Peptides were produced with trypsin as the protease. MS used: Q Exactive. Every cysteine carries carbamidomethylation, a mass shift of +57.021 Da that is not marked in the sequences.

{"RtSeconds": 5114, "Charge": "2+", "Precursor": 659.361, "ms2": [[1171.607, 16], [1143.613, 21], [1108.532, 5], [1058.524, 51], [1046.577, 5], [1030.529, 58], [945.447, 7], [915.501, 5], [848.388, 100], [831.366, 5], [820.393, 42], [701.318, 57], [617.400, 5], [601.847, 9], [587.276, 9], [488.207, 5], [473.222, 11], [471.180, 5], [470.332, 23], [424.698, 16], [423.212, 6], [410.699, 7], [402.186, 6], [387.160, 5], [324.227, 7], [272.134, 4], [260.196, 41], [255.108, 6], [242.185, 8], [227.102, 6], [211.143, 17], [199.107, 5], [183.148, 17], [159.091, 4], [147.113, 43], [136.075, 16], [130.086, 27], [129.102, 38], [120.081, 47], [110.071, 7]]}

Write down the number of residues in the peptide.
Residues: 11.

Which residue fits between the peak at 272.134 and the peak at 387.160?
The interval measures 115.026 and matches aspartate (D), residue mass 115.027.

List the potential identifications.
DRDTVNFPILK
Match confidence: very high
Not ruled out: n/a

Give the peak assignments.
147.113 y1 +K | 260.196 y2 +L | 470.332 y4 +PI | 617.400 y5 +F | 1046.577 y9 | 601.847 y10^2 +R | 272.134 b2 +DR | 387.160 b3 +D | 488.207 b4 +T | 587.276 b5 +V | 701.318 b6 +N | 848.388 b7 +F | 424.698 b7^2 | 945.447 b8 +P | 473.222 b8^2 | 1058.524 b9 +I | 1171.607 b10 +L | 129.102 y1-H2O | 130.086 y1-NH3 | 242.185 y2-H2O | 255.108 b2-NH3 | 471.180 b4-NH3 | 831.366 b7-NH3 | 820.393 a7 | 1030.529 a9 | 1143.613 a10 | 183.148 int PI-CO | 211.143 int PI | 324.227 int PIL | 120.081 Imm-F